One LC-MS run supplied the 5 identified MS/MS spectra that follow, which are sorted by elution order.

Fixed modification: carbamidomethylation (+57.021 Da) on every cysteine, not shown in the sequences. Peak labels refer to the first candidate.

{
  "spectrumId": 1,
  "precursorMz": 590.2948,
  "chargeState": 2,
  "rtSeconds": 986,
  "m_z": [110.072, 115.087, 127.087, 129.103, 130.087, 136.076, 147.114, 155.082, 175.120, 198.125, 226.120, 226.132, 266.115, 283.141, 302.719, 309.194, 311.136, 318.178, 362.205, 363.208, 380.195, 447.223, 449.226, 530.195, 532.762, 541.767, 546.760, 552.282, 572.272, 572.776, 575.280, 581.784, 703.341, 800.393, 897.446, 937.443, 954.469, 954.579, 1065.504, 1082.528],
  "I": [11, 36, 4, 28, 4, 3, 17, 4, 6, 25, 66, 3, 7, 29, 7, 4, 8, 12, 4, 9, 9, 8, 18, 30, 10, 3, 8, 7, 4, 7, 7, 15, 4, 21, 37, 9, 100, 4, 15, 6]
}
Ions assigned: 127.087: GP-28 internal | 129.103: y1-18 | 130.087: y1-17 | 147.114: y1 | 155.082: GP internal | 198.125: a2 | 226.120: b2 | 266.115: b3-17 | 283.141: b3 | 318.178: y3 | 380.195: b4 | 447.223: y4 | 449.226: y8(2+) | 532.762: y10-18(2+) | 541.767: y10(2+) | 575.280: y5 | 581.784: precursor-17(2+) | 703.341: y6 | 800.393: y7 | 897.446: y8 | 937.443: y9-17 | 954.469: y9 | 1065.504: y10-17 | 1082.528: y10
Candidate sequences:
1. PQGPPQQEGNK, secure
From protein: Basic salivary proline-rich protein 4 (PRB4, P10163)

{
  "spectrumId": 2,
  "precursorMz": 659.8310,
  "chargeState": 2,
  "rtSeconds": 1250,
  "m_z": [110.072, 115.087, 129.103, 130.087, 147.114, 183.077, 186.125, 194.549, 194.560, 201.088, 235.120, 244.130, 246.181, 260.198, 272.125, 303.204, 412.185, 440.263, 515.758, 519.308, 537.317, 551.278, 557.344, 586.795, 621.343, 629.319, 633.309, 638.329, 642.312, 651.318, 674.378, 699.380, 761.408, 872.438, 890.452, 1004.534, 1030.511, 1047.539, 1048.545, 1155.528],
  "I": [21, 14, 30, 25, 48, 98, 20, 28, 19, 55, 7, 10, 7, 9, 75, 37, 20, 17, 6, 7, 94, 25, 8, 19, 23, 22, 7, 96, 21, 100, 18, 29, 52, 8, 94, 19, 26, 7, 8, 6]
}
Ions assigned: 110.072: imm. H | 129.103: y1-18 | 130.087: y1-17 | 147.114: y1 | 235.120: HP internal | 246.181: y2 | 303.204: y3 | 440.263: y4 | 537.317: y5 | 651.318: precursor-17(2+) | 674.378: y6 | 761.408: y7 | 872.438: y8-18 | 890.452: y8 | 1155.528: b11-17
Candidate sequences:
1. [Carbamyl]-SAARESHPHGVK, probable
From protein: Small acidic protein (SMAP, O00193)

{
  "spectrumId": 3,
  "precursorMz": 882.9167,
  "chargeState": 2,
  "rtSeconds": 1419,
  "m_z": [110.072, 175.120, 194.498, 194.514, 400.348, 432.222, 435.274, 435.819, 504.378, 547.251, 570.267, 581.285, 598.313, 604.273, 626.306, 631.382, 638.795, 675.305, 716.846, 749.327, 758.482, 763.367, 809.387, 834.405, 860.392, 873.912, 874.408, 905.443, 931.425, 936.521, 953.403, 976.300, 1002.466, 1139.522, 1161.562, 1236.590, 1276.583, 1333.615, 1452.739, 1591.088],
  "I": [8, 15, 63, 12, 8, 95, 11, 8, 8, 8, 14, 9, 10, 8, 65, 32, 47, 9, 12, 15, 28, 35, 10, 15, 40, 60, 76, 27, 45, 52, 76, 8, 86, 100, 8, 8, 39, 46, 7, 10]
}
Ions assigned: 110.072: imm. H | 175.120: y1 | 432.222: y4 | 547.251: y5 | 570.267: y12(2+) | 581.285: b12(2+) | 598.313: a6 | 604.273: y6 | 626.306: b6 | 638.795: y13(2+) | 675.305: y7 | 716.846: y15(2+) | 763.367: b7 | 809.387: y17(2+) | 834.405: b8 | 860.392: y9 | 873.912: precursor-18(2+) | 874.408: precursor-17(2+) | 905.443: b9 | 931.425: y10 | 1002.466: y11 | 1139.522: y12 | 1161.562: b12 | 1276.583: y13 | 1333.615: b14
Candidate sequences:
1. FGQGVHHAAGQAGN[Deamidated]EAGR, secure
From protein: Suprabasin (SBSN, Q6UWP8)

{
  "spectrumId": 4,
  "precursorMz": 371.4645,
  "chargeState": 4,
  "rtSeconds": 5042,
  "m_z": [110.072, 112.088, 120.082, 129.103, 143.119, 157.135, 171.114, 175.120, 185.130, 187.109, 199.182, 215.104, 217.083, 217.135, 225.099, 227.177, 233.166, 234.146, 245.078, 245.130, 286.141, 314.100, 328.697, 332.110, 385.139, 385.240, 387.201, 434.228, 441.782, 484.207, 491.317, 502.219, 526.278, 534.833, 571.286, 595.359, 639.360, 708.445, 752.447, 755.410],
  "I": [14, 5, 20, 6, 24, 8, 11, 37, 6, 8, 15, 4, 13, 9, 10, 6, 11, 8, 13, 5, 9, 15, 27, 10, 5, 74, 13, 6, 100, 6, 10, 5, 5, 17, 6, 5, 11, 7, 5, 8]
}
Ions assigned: 112.088: imm. R-17 | 143.119: a2 | 171.114: b2 | 175.120: y1 | 187.109: SV internal | 199.182: LL-28 internal | 215.104: VD internal | 217.083: ES internal | 227.177: LL internal | 245.078: DE internal | 286.141: b3 | 314.100: DES-18 internal | 328.697: y5(2+) | 332.110: DES internal | 385.240: y6(2+) | 387.201: y3 | 441.782: y7(2+) | 484.207: b5-18 | 491.317: y8(2+) | 502.219: b5 | 526.278: y4-17 | 534.833: y9(2+) | 639.360: y5-17 | 752.447: y6-17
Candidate sequences:
1. AVDESVLLLRPDR, secure
From protein: Alpha-2-macroglobulin-like protein 1 (A2ML1, A8K2U0)

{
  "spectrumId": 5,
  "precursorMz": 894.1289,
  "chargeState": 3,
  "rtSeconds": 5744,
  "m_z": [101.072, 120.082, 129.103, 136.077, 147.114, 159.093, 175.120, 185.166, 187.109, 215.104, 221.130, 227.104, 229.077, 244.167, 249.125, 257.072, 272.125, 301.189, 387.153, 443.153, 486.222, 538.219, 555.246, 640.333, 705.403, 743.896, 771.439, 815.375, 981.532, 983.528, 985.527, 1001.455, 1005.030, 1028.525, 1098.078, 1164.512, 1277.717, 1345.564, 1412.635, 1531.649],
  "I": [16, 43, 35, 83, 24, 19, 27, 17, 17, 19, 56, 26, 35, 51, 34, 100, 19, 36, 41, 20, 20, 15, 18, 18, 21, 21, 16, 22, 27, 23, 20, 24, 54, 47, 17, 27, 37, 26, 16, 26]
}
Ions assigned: 129.103: y1-18 | 147.114: y1 | 244.167: y2 | 272.125: b3 | 301.189: y3 | 387.153: b4 | 486.222: b5 | 555.246: b6-18 | 640.333: PEVEGK internal | 1005.030: y18(2+) | 1028.525: y9 | 1098.078: y20(2+)
Candidate sequences:
1. GDVDVSVPEVEGKLEVPDMN[Deamidated]IRGPK, probable
From protein: Neuroblast differentiation-associated protein AHNAK (AHNAK, Q09666)

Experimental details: Origin (species): Homo sapiens. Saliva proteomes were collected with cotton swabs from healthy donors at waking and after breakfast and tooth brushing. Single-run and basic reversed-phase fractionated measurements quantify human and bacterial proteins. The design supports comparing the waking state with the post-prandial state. The sample: material: saliva; clinical group: healthy. Digestion enzyme: trypsin. Fragmented using HCD.